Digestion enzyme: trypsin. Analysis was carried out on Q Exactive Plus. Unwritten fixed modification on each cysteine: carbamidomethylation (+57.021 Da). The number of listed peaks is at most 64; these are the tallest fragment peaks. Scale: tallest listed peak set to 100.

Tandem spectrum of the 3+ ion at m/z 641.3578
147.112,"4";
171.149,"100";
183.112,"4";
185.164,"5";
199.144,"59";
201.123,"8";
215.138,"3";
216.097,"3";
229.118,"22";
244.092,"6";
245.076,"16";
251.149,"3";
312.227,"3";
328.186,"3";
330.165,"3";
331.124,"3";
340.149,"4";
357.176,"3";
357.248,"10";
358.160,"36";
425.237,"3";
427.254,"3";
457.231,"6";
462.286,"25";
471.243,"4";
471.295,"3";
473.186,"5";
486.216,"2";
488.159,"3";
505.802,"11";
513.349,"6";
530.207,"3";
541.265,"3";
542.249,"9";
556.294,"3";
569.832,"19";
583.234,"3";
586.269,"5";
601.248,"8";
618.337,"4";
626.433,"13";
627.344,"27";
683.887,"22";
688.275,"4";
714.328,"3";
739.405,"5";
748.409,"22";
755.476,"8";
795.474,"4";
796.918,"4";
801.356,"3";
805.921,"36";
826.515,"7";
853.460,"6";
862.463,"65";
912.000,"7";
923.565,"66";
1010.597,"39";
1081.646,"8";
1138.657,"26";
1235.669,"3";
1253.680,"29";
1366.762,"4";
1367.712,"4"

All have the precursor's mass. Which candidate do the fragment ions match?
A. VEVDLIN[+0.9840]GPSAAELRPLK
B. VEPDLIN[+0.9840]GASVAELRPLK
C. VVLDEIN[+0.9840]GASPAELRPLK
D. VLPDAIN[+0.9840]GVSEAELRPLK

C, that is, VVLDEIN[+0.9840]GASPAELRPLK. Matched b and y ion counts: 17 for A, 8 for B, 24 for C and 8 for D.

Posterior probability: 0.99
Explained peaks:
147.11 → y1
171.15 → a2
199.14 → b2
201.12 → internal LD-CO
216.10 → internal GAS
229.12 → internal LD
244.09 → internal N[+0.9840]GA
245.08 → internal DE
312.23 → b3
328.19 → internal VLD
331.12 → internal N[+0.9840]GAS
340.15 → internal LDE-H2O
357.18 → internal IN[+0.9840]GA
357.25 → y3
358.16 → internal LDE
427.25 → b4
457.23 → internal VLDE
462.29 → y8++
471.24 → internal LDEI
473.19 → internal DEIN[+0.9840]
505.80 → y9++
513.35 → y4
556.29 → b5
569.83 → y11++
618.34 → y12-H2O++
626.43 → y5
627.34 → y12++
683.89 → y13++
739.41 → y14-H2O++
748.41 → y14++
755.48 → y6
796.92 → y15-H2O++
805.92 → y15++
826.52 → y7
853.46 → y16-H2O++
862.46 → y16++
912.00 → y17++
923.57 → y8
1010.60 → y9
1138.66 → y11
1235.67 → y12-H2O
1253.68 → y12
1366.76 → y13